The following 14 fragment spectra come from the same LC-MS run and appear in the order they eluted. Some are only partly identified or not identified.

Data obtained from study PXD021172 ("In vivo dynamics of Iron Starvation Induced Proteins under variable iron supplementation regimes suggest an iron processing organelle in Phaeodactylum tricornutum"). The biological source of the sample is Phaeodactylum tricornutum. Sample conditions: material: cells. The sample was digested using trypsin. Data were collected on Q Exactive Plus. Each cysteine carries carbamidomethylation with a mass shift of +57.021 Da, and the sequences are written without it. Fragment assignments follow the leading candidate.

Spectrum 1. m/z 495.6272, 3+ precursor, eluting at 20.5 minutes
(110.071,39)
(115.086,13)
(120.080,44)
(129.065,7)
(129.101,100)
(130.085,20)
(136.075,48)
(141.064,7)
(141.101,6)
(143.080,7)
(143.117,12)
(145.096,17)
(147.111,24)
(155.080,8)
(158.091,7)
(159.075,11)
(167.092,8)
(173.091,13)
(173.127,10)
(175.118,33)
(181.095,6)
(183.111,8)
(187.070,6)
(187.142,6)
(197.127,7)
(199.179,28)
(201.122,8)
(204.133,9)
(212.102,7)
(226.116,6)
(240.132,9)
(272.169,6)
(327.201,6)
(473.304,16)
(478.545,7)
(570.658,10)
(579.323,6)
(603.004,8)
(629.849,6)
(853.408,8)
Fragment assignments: 147.111 y1 +K, 473.304 y4 +PTK, 579.323 y11++, 629.849 y12++ +T, 129.101 y1-H2O, 130.085 y1-NH3, 199.179 a2
Interpretation: LLTAGEADKIPTKK
Match confidence: 0.90

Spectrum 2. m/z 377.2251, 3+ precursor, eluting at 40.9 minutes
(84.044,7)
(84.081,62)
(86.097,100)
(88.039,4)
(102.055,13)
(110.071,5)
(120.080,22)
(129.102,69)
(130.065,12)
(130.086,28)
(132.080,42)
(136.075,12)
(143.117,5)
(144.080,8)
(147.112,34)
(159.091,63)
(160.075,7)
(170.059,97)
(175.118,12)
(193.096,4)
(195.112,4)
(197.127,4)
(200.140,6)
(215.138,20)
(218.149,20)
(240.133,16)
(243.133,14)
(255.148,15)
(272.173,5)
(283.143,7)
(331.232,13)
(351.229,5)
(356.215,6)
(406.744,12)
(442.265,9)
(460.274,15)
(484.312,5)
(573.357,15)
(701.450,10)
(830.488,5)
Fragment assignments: 147.112 y1 +K, 218.149 y2 +A, 331.232 y3 +L, 460.274 y4 +E, 573.357 y5 +I, 701.450 y6 +K, 351.229 y6++, 830.488 y7 +E, 129.102 y1-H2O, 130.086 y1-NH3, 200.140 y2-H2O, 442.265 y4-H2O, 406.744 y7-H2O++, 272.173 a2, 215.138 LE-CO internal, 243.133 LE internal, 356.215 IEL internal, 484.312 LEKI internal, 84.044 immonium E-H2O, 84.081 immonium K-NH3, 86.097 immonium L/I, 102.055 immonium E, 159.091 immonium W
Interpretation: WLEKIELAK
Match confidence: 0.99

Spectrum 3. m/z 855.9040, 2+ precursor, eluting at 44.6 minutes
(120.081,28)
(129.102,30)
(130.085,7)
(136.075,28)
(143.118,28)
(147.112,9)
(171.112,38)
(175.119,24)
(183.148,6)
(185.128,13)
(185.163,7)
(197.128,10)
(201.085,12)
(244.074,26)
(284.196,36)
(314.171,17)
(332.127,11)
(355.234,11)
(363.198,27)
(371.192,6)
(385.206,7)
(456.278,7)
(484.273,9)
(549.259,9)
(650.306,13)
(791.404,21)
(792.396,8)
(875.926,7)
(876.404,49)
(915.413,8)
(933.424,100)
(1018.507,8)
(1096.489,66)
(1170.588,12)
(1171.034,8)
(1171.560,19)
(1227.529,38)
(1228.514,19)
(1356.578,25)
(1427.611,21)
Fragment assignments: 175.119 y1 +R, 876.404 y8, 933.424 y9 +G, 1096.489 y10 +Y, 1227.529 y11 +M, 1356.578 y12 +E, 1427.611 y13 +A, 171.112 b2 +AV, 284.196 b3 +L, 355.234 b4 +A, 484.273 b5 +E, 915.413 y9-H2O, 143.118 a2, 456.278 a5, 185.128 LA internal, 201.085 AE internal, 314.171 LAE internal, 332.127 AEM internal, 136.075 immonium Y
Interpretation: AVLAEMYGP[Oxidation]ETADATR
Match confidence: 0.99

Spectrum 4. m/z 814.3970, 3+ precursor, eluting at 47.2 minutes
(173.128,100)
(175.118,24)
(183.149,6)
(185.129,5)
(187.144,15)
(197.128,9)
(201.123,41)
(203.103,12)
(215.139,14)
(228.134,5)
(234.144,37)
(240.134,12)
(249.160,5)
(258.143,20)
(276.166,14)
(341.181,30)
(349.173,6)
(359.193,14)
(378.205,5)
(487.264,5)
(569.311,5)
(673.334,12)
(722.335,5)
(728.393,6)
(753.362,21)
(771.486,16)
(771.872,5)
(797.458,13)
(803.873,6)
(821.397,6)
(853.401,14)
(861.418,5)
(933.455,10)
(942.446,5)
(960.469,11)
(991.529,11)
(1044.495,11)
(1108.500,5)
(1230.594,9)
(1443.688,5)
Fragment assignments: 234.144 y2 +SK, 349.173 y3 +D, 803.873 y15++, 201.123 b2 +TV, 359.193 b4 +TG, 258.143 y5-H2O++, 341.181 b4-H2O, 173.128 a2, 185.129 AL internal, 187.144 TL-CO internal, 197.128 TL-H2O internal, 215.139 TL internal, 378.205 TLY internal
Interpretation: TVTGVTLYVDNGLHSM[Oxidation]GM[Oxidation]ALDSK
Match confidence: 0.60

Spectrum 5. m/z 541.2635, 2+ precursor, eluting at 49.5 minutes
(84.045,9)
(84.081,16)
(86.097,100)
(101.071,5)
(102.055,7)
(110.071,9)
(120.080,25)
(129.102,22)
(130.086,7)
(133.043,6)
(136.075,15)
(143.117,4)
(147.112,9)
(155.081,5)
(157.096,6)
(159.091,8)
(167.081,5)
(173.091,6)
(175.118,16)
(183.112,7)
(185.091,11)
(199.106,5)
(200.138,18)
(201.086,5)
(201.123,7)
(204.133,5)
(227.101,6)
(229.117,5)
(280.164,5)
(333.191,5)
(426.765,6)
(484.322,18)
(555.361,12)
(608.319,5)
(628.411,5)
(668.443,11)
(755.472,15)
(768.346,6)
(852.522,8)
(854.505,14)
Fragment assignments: 147.112 y1 +K, 333.191 y2 +W, 608.319 y5 +GFA, 768.346 y6 +C, 201.086 b2 +EA, 129.102 y1-H2O, 130.086 y1-NH3, 102.055 a1, 173.091 a2, 84.045 immonium E-H2O, 84.081 immonium K-NH3, 86.097 immonium L/I, 120.080 immonium F, 133.043 immonium C(cam), 159.091 immonium W
Interpretation: EALCGFAWK
Match confidence: 0.90

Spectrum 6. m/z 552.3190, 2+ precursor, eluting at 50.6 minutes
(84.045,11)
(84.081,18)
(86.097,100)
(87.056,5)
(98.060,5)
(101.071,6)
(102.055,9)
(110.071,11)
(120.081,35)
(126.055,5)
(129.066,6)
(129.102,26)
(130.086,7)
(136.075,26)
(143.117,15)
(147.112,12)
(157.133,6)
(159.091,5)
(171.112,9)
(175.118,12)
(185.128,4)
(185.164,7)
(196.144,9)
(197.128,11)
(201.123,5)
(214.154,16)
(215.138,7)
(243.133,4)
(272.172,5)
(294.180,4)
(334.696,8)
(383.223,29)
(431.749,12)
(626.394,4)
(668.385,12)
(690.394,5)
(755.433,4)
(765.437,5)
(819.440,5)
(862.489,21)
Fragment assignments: 175.118 y1 +R, 272.172 y2 +P, 668.385 y5 +PWI, 334.696 y5++, 765.437 y6 +P, 383.223 y6++, 862.489 y7 +P, 431.749 y7++, 101.071 a1, 214.154 a2, 84.045 immonium Q-NH3, 86.097 immonium L/I, 159.091 immonium W
Interpretation: QIPPPWIPR
Match confidence: 0.90

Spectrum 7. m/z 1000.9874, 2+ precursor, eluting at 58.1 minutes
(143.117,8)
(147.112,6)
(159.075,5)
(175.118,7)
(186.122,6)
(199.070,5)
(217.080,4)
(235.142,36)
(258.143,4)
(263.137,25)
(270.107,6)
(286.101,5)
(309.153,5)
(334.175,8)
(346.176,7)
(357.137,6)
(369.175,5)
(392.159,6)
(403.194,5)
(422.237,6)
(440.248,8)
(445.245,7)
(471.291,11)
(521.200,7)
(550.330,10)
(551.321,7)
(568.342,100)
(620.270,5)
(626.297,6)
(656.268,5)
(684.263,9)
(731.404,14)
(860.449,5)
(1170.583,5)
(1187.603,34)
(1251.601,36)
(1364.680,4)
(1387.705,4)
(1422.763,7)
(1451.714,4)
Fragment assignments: 147.112 y1 +K, 471.291 y4 +PNL, 568.342 y5 +P, 731.404 y6 +Y, 860.449 y7 +E, 1251.601 y10 +PFM[Oxidation], 626.297 y10++, 1364.680 y11 +L, 1451.714 y12 +S, 263.137 b2 +YV, 334.175 b3 +A, 551.321 y5-NH3, 1187.603 y10-CH4SO, 403.194 b4-H2O, 235.142 a2, 159.075 AS internal, 199.070 SE-H2O internal, 217.080 SE internal, 258.143 VAS internal, 309.153 PPN internal, 392.159 PFM[Oxidation] internal, 422.237 PPNL internal, 445.245 SLPF internal, 521.200 PFM[Oxidation]E internal, 684.263 PFM[Oxidation]EY internal
Interpretation: YVASESLPFM[Oxidation]EYPPNLK
Match confidence: 0.99

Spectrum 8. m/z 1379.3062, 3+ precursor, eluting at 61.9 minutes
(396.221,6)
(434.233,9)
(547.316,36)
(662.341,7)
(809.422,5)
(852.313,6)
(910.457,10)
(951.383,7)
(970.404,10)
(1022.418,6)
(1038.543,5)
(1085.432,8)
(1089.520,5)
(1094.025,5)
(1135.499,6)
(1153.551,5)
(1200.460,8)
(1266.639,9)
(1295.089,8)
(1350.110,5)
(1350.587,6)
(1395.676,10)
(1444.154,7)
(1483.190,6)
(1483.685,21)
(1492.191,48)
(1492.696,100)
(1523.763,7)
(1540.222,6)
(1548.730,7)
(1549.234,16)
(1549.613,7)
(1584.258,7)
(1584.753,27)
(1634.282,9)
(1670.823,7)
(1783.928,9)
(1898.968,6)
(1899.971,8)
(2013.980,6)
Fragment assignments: 434.233 y4, 547.316 y5 +I, 662.341 y6 +D, 809.422 y7 +F, 910.457 y8 +T, 1038.543 y9 +K, 1266.639 y11 +NN, 1395.676 y12 +E, 1523.763 y13 +K, 1670.823 y14 +F, 1783.928 y15 +L, 1898.968 y16 +D, 2013.980 y17 +D, 1492.191 y27++, 1584.258 y29++ +AL, 1548.730 b16, 1350.110 y24-NH3++, 1483.190 y27-H2O++, 1483.685 y27-NH3++, 1540.222 y28-NH3++, 852.313 b9-H2O, 951.383 b10-H2O, 1022.418 b11-H2O, 1089.520 b12-CH4SO, 1135.499 b12-H2O, 396.221 PGLQ internal, 1492.696 y27++ 13C, 1584.753 y29++ 13C, 1899.971 y16 13C
Interpretation: GGTTGYDM[Oxidation]AVALPGLQSGEEGDDDLFKENNKTFDITTGR
Match confidence: 0.90

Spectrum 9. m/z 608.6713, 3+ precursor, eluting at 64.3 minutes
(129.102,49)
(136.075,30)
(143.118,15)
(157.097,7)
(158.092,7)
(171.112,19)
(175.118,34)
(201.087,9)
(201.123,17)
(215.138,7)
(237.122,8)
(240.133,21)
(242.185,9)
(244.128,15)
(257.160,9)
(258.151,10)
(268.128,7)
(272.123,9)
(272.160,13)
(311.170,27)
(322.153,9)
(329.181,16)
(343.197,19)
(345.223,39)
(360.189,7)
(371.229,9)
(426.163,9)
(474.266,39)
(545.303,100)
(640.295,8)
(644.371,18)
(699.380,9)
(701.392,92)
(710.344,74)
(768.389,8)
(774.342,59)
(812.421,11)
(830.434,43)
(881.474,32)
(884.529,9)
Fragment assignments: 175.118 y1 +R, 345.223 y3 +AV, 474.266 y4 +E, 545.303 y5 +A, 644.371 y6 +V, 701.392 y7 +G, 830.434 y8 +E, 242.185 b2 +IK, 881.474 b7, 158.092 y1-NH3, 257.160 y2-NH3, 812.421 y8-H2O, 129.102 GV-CO internal, 143.118 VA-CO internal, 157.097 GV internal, 171.112 VA internal, 201.087 AE internal, 215.138 LT internal, 272.123 AEA internal, 426.163 YFD internal, 136.075 immonium Y
Interpretation: IKLTYFDIEGVAEAVR
Match confidence: 0.98

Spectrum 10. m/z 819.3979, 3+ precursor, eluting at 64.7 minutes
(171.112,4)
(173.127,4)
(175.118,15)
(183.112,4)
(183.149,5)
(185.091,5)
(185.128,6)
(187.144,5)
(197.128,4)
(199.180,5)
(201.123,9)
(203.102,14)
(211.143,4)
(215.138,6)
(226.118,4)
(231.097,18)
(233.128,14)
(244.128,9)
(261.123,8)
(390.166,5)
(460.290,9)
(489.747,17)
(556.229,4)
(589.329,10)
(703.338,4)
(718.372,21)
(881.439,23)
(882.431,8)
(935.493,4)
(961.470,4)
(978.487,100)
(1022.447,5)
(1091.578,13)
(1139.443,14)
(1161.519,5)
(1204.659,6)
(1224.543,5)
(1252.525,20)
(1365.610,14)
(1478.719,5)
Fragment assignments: 175.118 y1 +R, 460.290 y4 +ALT, 589.329 y5 +E, 718.372 y6 +E, 881.439 y7 +Y, 978.487 y8 +P, 489.747 y8++, 1091.578 y9 +L, 1204.659 y10 +L, 231.097 b2 +TE, 1139.443 b9, 1252.525 b10 +L, 1365.610 b11 +L, 203.102 a2, 183.149 LP-CO internal, 185.128 AL internal, 187.144 LT-CO internal, 197.128 LT-H2O internal, 211.143 LP internal, 215.138 LT internal, 233.128 PY-CO internal, 261.123 PY internal, 390.166 PYE internal
Interpretation: TEFYTAHECLLLPYEEALTR
Match confidence: 0.99

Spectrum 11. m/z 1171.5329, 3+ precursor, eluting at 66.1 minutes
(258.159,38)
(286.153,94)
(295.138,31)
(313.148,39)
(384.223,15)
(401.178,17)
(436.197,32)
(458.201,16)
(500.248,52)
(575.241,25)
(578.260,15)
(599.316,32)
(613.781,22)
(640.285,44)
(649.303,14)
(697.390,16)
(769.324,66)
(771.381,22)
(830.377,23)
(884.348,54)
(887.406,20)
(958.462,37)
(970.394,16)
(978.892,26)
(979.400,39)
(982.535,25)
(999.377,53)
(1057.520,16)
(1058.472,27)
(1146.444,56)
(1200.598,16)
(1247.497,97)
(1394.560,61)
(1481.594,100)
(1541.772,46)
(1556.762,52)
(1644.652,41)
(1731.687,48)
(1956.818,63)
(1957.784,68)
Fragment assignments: 436.197 y3 +CTR, 640.285 y5 +GF, 769.324 y6 +E, 884.348 y7 +D, 999.377 y8 +D, 1146.444 y9 +F, 1247.497 y10 +T, 1394.560 y11 +F, 1481.594 y12 +S, 1644.652 y13 +Y, 1731.687 y14 +S, 1956.818 y16 +PQ, 978.892 y16++, 286.153 b2 +VW, 500.248 b4 +VD, 599.316 b5 +V, 982.535 b9, 1556.762 b15, 970.394 y16-NH3++, 258.159 a2, 295.138 PQS-H2O internal, 313.148 PQS internal, 384.223 KPSA internal, 401.178 WVD internal, 575.241 PGYEGA internal, 979.400 y16++ 13C
Interpretation: VWVDVKPSAPGYEGAPQSYSFTFDDEGFCTR
Match confidence: 0.99

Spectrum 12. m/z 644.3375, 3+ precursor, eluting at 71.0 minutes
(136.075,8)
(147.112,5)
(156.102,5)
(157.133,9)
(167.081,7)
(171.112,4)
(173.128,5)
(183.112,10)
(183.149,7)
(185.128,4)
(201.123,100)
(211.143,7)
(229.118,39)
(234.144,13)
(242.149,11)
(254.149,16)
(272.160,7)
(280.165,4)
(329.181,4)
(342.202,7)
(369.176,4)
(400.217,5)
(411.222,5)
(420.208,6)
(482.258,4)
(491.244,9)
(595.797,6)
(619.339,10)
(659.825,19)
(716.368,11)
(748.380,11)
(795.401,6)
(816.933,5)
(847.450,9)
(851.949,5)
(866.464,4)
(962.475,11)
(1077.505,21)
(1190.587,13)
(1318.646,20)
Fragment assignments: 147.112 y1 +K, 234.144 y2 +S, 420.208 y4 +GE, 491.244 y5 +A, 619.339 y6 +K, 748.380 y7 +E, 847.450 y8 +V, 962.475 y9 +D, 1077.505 y10 +D, 1190.587 y11 +L, 595.797 y11++, 1318.646 y13 +GA, 659.825 y13++, 716.368 y14++ +I, 795.401 y16++ +SA, 851.949 y17++ +L, 229.118 b2 +DI, 342.202 b3 +L, 411.222 b4-H2O, 482.258 b5-H2O, 201.123 a2, 157.133 AI-CO internal, 171.112 IG internal, 185.128 AI internal, 242.149 AIG internal, 254.149 LSA-H2O internal, 272.160 LSA internal, 329.181 EKA internal
Interpretation: DILSAIGALDDVEKAGESK
Match confidence: 0.99

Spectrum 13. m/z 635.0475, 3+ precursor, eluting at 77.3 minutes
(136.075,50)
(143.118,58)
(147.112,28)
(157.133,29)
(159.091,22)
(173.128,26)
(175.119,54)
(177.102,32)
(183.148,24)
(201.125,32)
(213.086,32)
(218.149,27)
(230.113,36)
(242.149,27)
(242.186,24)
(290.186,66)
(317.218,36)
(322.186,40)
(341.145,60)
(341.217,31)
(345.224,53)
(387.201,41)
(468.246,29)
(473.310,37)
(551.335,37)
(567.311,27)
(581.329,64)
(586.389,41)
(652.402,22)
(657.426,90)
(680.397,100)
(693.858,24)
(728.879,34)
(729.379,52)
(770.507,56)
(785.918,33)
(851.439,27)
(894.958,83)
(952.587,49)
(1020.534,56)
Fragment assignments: 147.112 y1 +K, 218.149 y2 +A, 317.218 y3 +V, 473.310 y5 +GV, 586.389 y6 +L, 657.426 y7 +A, 770.507 y8 +I, 567.311 b6, 680.397 b7 +L, 1020.534 b10 +PDQ, 201.125 y2-NH3, 652.402 a7, 242.149 ALG internal, 341.145 PDQ internal, 341.217 ALGV internal, 468.246 PAGEL internal, 581.329 PAGELL internal
Interpretation: VPAGELLPDQLIALGVVAK
Match confidence: 0.99

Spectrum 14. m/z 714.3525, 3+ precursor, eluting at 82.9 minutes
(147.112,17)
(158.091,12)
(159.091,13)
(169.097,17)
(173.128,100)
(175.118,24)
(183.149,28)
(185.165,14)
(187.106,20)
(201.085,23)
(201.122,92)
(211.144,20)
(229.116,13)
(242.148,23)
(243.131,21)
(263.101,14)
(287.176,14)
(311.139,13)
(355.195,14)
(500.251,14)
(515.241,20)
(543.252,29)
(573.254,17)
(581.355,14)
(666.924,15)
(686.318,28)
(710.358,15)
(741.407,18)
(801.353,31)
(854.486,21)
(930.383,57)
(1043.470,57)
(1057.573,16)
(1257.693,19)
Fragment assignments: 175.118 y1 +R, 500.251 y4 +STH, 686.318 y6 +AD, 801.353 y7 +D, 930.383 y8 +E, 1043.470 y9 +L, 201.122 b2 +SL, 158.091 y1-NH3, 173.128 a2, 242.148 LQ internal, 243.131 EL internal
Interpretation: SLLQELEDAVLEDADSTHR
Match confidence: 0.90